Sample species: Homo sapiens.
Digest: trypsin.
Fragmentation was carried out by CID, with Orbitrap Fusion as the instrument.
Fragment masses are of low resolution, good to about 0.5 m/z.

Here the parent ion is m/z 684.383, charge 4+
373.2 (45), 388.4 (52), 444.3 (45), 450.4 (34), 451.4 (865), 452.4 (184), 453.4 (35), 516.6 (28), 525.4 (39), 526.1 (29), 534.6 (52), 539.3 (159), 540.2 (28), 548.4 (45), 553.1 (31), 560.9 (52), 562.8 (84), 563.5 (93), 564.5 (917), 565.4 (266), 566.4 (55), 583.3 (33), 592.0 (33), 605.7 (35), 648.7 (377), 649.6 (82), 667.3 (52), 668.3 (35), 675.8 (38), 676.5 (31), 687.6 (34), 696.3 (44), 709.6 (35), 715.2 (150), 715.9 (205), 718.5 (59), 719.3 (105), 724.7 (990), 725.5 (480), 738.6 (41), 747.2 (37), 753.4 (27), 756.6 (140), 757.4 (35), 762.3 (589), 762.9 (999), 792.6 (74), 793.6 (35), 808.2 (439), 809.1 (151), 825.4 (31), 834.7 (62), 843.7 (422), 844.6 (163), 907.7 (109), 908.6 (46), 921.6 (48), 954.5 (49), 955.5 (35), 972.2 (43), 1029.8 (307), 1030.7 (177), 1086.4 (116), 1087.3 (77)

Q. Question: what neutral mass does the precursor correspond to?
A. It is 2733.503 Da, since (m/z − 1.00728) × 4 gives that value.

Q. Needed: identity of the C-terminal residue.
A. K (lysine).

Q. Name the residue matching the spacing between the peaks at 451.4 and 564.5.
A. Gap: 113.1 | Match: leucine or isoleucine (L/I) | Residue mass: 113.1

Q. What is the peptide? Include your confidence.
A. {"HSNLMLEELDK[TMTpro]AQEDILK[TMTpro]": "99%"}

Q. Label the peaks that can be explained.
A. 724.7 -> b16³⁺, 564.5 -> y2, 451.4 -> y1, 762.3 -> b17³⁺ or y14³⁺, 808.2 -> b11²⁺, 843.7 -> b12²⁺, 648.7 -> b14³⁺, 1029.8 -> b15²⁺, 565.4 -> y2 iso1, 539.3 -> b11³⁺, 1086.4 -> b16²⁺, 907.7 -> b13²⁺, 562.8 -> b12³⁺, 792.6 -> y4, 954.5 -> b8, 921.6 -> y5, 696.3 -> b6, 972.2 -> b14²⁺, 955.5 -> b8 iso1, 793.6 -> y4 iso1, 583.3 -> b5, 592.0 -> b10²⁺, 825.4 -> b7

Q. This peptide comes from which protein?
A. Band 4.1-like protein 2 (EPB41L2, O43491), residues 626 to 643.

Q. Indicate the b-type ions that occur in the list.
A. b5, b6, b7, b8, b10, b11, b12, b13, b14, b15 and b16.